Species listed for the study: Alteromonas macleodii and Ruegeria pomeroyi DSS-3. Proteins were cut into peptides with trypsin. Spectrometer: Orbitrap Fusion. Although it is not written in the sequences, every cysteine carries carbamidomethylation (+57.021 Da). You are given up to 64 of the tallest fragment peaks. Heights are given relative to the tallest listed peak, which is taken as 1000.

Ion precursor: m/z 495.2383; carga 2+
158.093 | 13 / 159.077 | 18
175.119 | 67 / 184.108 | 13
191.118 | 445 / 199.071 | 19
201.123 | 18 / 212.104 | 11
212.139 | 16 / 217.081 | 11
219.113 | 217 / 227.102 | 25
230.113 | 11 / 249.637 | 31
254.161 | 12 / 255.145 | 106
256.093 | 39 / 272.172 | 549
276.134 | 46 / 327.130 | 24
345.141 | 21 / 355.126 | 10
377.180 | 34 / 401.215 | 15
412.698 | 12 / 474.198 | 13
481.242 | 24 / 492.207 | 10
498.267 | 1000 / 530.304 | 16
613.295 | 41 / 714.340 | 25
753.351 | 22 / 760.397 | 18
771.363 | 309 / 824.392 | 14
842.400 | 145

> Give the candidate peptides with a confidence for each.
FAGTDPEPR
How sure: 0.99

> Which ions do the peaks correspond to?
ion	m/z
y1	175.119
y2	272.172
y3	401.215
y4	498.267
y4^2	249.637
y5	613.295
y6	714.340
y7	771.363
y8	842.400
b2	219.113
b3	276.134
b4	377.180
b5	492.207
y1-NH3	158.093
y2-H2O	254.161
y2-NH3	255.145
y4-NH3	481.242
y7-H2O	753.351
y8-H2O	824.392
y8-H2O^2	412.698
b5-H2O	474.198
a2	191.118
internal GT	159.077
internal TD-H2O	199.071
internal AGT-H2O	212.104
internal TD	217.081
internal PE	227.102
internal AGT	230.113
internal AGTD	345.141

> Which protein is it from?
3-mercaptopyruvate sulfurtransferase (SPO3719, Q5LM45, Ruegeria pomeroyi), residues 181 to 189.

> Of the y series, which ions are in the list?
y1, y2, y3, y4, y5, y6, y7 and y8.

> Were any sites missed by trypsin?
No missed cleavages.

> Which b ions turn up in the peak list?
b2, b3, b4 and b5.